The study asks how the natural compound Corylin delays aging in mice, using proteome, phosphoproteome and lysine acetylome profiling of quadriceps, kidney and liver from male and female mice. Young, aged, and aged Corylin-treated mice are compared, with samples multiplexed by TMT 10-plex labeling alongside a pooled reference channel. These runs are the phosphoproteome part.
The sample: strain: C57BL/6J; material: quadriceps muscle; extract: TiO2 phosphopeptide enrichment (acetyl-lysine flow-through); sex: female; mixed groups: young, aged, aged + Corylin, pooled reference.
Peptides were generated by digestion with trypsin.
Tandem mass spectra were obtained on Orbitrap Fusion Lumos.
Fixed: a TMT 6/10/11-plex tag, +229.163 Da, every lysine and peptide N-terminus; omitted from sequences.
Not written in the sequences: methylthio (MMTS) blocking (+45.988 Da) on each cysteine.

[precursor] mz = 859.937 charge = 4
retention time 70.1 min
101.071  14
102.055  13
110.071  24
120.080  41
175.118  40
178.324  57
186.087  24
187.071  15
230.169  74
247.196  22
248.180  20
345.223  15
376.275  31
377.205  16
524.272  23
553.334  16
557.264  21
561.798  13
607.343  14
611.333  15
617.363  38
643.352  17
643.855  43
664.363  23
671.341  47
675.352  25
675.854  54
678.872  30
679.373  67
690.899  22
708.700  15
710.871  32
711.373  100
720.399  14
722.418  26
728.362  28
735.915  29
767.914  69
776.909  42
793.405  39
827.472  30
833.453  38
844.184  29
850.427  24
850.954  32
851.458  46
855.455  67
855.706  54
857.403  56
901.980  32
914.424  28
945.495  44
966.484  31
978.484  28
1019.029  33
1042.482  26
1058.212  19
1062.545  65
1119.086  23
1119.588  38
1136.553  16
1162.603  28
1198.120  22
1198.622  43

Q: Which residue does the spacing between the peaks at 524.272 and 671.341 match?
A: The separation is 147.069, consistent with phenylalanine (F) at residue mass 147.068.

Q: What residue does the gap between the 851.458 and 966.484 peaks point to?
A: With a residue mass of 115.027, aspartate (D) matches the gap of 115.026.

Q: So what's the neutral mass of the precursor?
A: 3435.719 Da [(m/z − 1.00728) × 4].

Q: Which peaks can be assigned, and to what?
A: y1 175.12, y6 722.42, y7 851.46, y8 966.48, y11^2 776.91, y12^2 833.45, y13^2 901.98, y14^2 945.50, y15^2 1019.03, y16^2 1062.55, y16^3 708.70, y17^2 1119.09, y18^2 1162.60, y19^2 1198.12, b1 377.21, b2 524.27, b3 671.34, b4 728.36, b5 857.40, b6 914.42, b7 1042.48, y10-NH3^2 711.37, b3-CH4SO 607.34, b4-CH4SO 664.36, b5-CH4SO 793.41, b6-CH4SO 850.43, b7-CH4SO 978.48, b9-CH4SO 1136.55, int GQ 186.09, int GE 187.07, imm Q 101.07, imm E 102.06, imm H 110.07, imm F 120.08, whole tag 230.17, y17^2 13C 1119.59, y19^2 13C 1198.62

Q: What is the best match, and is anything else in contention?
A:
* M[Oxidation]FFGEGQASLSFSHLNKDDEGLYTLR - 0.99

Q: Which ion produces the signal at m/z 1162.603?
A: The ion at m/z 1162.603 is y18^2, corresponding to the last 18 residues (SLSFSHLNKDDEGLYTLR), charge 2+.

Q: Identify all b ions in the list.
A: b1, b2, b3, b4, b5, b6 and b7.

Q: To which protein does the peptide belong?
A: Myomesin 2 (Myom2, Q14BI5), residues 331 to 356.

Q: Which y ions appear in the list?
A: y1, y6, y7, y8, y11, y12, y13, y14, y15, y16, y17, y18 and y19.